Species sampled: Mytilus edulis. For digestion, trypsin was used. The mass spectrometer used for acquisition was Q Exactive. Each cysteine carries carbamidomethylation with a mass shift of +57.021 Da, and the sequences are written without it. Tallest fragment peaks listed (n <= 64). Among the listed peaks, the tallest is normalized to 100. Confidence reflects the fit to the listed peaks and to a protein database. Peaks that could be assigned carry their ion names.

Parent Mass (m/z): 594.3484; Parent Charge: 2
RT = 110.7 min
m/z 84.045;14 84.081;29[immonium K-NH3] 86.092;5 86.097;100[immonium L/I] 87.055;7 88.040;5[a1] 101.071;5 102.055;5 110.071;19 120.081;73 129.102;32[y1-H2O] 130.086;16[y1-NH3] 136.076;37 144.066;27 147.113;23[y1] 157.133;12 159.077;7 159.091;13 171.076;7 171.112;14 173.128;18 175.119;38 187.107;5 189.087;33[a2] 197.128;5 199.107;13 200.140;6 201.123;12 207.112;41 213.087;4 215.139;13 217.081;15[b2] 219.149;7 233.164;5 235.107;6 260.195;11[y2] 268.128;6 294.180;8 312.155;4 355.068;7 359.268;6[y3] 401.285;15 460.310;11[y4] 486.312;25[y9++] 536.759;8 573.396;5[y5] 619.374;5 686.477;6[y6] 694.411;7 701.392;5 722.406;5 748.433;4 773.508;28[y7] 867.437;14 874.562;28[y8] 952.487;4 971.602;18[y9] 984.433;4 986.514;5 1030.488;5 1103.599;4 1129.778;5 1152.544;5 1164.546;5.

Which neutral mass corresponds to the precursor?
1186.682 Da. Working: subtract the proton mass 1.00728 from the m/z, then multiply by 2.

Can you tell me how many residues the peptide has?
The peptide has 11 residues.

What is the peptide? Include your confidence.
DTPTSLLTVLK
Est. probability: 99%
Alternative assignments: none in contention

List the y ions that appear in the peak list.
y1, y2, y3, y4, y5, y6, y7, y8 and y9.